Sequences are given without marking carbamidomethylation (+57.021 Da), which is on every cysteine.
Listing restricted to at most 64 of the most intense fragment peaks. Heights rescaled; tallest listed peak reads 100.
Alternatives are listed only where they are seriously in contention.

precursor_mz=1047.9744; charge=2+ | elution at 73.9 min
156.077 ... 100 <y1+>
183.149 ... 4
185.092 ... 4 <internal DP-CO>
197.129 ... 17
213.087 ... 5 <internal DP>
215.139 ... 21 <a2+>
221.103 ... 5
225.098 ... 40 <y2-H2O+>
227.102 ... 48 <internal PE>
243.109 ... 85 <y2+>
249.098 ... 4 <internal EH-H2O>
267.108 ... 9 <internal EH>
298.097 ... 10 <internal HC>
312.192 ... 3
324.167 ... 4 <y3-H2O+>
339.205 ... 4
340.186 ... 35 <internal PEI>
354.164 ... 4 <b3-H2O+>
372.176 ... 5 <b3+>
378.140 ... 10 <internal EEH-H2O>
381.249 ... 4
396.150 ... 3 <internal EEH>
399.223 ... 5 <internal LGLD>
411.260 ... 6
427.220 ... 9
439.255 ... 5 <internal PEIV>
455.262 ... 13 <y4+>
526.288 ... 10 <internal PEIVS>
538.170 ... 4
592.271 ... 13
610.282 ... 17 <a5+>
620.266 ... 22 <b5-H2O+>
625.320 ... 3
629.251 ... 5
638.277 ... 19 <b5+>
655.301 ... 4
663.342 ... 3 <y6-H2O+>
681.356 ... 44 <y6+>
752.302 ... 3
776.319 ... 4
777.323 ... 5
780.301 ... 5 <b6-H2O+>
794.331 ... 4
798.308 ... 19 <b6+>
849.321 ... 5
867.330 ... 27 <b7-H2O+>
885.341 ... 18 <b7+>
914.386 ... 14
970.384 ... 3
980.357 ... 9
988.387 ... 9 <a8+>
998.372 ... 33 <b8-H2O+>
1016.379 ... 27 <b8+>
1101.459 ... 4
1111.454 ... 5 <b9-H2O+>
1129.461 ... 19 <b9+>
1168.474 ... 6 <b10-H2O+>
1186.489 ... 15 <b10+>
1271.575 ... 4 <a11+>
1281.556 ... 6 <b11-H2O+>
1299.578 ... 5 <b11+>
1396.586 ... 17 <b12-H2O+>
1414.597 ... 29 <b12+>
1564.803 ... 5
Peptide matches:
1. EIEEHCSMLGLDPEIVSH - 99%
Mods: only the fixed ones
Elemental formula: C88H139N23O32S2
Precursor error: -2.6 ppm
Explained intensity: 85%
Bond coverage: 12 of 17
Protein: Elongation factor 3A (YEF3, P16521)
Protein positions: 874-891
Organism: Saccharomyces cerevisiae
Peptide ends: one end was not made by the enzyme
Residues whose order the peaks leave open: E1-E3, E4-H5, P13-E14, I15-V16

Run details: The sample analysed here came from Saccharomyces cerevisiae. Baker's yeast strains (wild type, RPN4 deletion, and reduced-proteasome PRE1 promoter mutant) were exposed briefly to ethanol. The proteomes were compared to see how the ubiquitin-proteasome system and Rpn4 shape the ethanol stress response. Cells lysed by sonication in ProteaseMAX, reduced, alkylated, trypsin digested, desalted on Oasis HLB. Nano LC C18 (120 min gradient) on Q Exactive HF, DDA top 15. Sample details: medium: YPD. Protein cleavage by trypsin. The instrument in this experiment was Q Exactive HF.